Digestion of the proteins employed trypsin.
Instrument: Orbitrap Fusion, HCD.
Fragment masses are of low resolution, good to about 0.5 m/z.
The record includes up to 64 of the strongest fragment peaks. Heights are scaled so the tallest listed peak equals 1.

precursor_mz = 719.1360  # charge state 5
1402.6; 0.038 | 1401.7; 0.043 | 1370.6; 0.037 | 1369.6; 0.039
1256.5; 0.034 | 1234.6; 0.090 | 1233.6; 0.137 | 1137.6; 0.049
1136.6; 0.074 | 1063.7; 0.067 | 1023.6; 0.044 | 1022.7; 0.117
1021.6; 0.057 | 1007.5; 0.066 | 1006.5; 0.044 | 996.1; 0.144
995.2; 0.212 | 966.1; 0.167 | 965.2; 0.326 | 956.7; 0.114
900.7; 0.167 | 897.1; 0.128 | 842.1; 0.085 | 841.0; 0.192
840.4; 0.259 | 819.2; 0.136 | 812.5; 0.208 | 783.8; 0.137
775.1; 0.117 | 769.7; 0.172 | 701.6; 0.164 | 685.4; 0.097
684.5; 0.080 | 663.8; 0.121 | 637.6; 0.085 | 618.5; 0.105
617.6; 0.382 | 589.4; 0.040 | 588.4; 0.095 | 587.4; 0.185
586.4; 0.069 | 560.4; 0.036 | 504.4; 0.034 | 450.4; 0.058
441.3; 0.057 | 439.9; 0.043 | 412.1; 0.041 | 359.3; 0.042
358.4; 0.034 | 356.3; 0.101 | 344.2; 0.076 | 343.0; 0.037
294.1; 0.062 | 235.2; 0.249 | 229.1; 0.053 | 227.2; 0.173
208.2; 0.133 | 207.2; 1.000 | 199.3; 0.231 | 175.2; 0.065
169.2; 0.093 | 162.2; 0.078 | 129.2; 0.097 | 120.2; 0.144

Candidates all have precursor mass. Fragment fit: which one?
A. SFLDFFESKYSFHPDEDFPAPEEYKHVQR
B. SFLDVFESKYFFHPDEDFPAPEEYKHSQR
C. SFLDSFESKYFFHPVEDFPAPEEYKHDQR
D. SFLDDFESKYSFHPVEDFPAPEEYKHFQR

D; SFLDDFESKYSFHPVEDFPAPEEYKHFQR.

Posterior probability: 0.99
Fragment matches: 175.2 is y1, 450.4 is y3, 587.4 is y4, 294.1 is y4++, 358.4 is y5++, 439.9 is y6++, 1007.5 is y7, 504.4 is y7++, 1136.6 is y8, 1233.6 is y9, 617.6 is y9++, 1401.7 is y11, 701.6 is y11++, 775.1 is y12++, 897.1 is y14++, 995.2 is y16++, 663.8 is y16+++, 1063.7 is y17++, 1369.6 is y22++, 235.2 is b2, 900.7 is b15++, 965.2 is b16++, 1022.7 is b17++, 560.4 is b5-H2O, 207.2 is a2, 956.7 is y23+++ or b16-NH3++, 120.2 is F immonium, 588.4 is y4 13C, 1137.6 is y8 13C, 1234.6 is y9 13C, 1402.6 is y11 13C